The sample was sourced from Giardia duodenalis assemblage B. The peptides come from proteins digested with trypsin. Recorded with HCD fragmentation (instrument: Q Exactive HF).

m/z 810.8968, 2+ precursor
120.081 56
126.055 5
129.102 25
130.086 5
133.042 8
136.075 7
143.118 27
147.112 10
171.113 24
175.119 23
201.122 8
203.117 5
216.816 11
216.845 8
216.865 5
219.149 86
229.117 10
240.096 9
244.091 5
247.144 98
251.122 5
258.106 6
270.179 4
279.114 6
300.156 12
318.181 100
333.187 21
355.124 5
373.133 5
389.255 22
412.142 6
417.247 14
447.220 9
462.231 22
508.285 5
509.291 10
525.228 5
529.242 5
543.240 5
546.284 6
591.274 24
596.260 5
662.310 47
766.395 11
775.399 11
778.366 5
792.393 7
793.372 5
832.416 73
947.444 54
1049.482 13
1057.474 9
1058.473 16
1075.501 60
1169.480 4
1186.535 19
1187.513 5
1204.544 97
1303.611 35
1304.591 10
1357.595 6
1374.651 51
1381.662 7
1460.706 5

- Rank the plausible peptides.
  FVAVEQDGLAEEGTR
Assignment confidence: 99%

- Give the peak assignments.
  175.119 [y1], 333.187 [y3], 462.231 [y4], 591.274 [y5], 662.310 [y6], 775.399 [y7], 832.416 [y8], 947.444 [y9], 1075.501 [y10], 1204.544 [y11], 1303.611 [y12], 1374.651 [y13], 247.144 [b2], 318.181 [b3], 417.247 [b4], 1058.473 [y10-NH3], 1186.535 [y11-H2O], 1187.513 [y11-NH3], 219.149 [a2], 389.255 [a4], 143.118 [internal VA-CO], 171.113 [internal VA], 201.122 [internal VE-CO], 229.117 [internal VE], 240.096 [internal EQ-H2O], 244.091 [internal QD], 258.106 [internal EQ], 270.179 [internal VAV], 300.156 [internal AVE], 355.124 [internal EQD-H2O], 373.133 [internal EQD], 120.081 [immonium F]

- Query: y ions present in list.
  y1, y3, y4, y5, y6, y7, y8, y9, y10, y11, y12 and y13.

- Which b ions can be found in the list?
  b2, b3 and b4.

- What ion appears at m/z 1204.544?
  That peak, m/z 1204.544, is y11: the last 11 residues (EQDGLAEEGTR), charge 1+.